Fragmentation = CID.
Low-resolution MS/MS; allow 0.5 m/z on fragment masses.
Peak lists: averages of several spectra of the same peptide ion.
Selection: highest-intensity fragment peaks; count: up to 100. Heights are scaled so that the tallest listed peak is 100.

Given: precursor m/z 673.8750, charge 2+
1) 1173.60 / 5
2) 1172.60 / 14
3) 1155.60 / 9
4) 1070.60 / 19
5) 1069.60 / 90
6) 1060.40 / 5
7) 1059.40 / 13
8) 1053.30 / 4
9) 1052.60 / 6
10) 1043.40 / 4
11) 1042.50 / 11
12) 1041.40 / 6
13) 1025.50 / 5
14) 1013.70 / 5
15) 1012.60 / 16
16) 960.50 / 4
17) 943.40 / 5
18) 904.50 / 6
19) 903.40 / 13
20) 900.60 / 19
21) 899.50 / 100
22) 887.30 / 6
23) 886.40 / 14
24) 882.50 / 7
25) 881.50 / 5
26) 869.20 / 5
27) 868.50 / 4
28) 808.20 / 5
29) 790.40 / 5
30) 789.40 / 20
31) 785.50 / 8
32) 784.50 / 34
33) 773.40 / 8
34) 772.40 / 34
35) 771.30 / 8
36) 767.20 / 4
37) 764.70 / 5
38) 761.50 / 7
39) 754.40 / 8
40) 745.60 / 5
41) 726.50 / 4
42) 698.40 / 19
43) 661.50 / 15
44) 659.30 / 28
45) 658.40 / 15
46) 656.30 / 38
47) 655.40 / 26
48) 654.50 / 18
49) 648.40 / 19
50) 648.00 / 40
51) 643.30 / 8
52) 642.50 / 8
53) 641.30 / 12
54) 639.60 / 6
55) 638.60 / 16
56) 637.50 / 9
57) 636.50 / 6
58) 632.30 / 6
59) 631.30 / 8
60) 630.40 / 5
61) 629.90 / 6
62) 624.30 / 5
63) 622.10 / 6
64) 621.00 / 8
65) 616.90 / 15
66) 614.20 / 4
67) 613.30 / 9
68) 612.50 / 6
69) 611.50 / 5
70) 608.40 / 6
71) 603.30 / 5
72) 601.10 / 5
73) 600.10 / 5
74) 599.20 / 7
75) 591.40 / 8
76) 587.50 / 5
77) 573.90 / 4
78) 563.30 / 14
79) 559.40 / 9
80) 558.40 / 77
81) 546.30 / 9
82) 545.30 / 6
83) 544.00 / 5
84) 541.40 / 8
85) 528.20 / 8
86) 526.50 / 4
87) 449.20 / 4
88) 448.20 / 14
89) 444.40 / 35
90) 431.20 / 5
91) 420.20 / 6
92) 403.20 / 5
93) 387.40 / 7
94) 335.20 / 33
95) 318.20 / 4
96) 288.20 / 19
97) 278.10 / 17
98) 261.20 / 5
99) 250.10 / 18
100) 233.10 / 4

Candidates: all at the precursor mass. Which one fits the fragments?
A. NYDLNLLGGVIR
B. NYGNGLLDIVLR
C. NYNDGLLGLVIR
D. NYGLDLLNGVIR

Candidate D, NYGLDLLNGVIR. Ion matches (b and y): 11 for A, 11 for B, 9 for C and 18 for D.

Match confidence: high
Ions assigned: 250.10 (a2) | 261.20 (b2-NH3) | 278.10 (b2) | 288.20 (y2) | 318.20 (b3-NH3) | 335.20 (b3) | 387.40 (y3) | 420.20 (a4) | 431.20 (b4-NH3) | 444.40 (y4) | 448.20 (b4) | 449.20 (b4+i) | 541.40 (y5-NH3) | 545.30 (b5-H2O) | 546.30 (b5-NH3) | 558.40 (y5) | 559.40 (y5+i) | 563.30 (b5) | 616.90 (y11^2) | 658.40 (b6-H2O) | 659.30 (b6-NH3) | 771.30 (b7-H2O) | 772.40 (b7-NH3) | 773.40 (b7-NH3+i) | 784.50 (y7) | 785.50 (y7+i) | 789.40 (b7) | 790.40 (b7+i) | 881.50 (y8-H2O) | 882.50 (y8-NH3) | 886.40 (b8-NH3) | 887.30 (b8-NH3+i) | 899.50 (y8) | 900.60 (y8+i) | 903.40 (b8) | 904.50 (b8+i) | 943.40 (b9-NH3) | 960.50 (b9) | 1012.60 (y9) | 1013.70 (y9+i) | 1042.50 (b10-NH3) | 1043.40 (b10-NH3+i) | 1052.60 (y10-NH3) | 1059.40 (b10) | 1060.40 (b10+i) | 1069.60 (y10) | 1070.60 (y10+i) | 1155.60 (b11-NH3) | 1172.60 (b11) | 1173.60 (b11+i)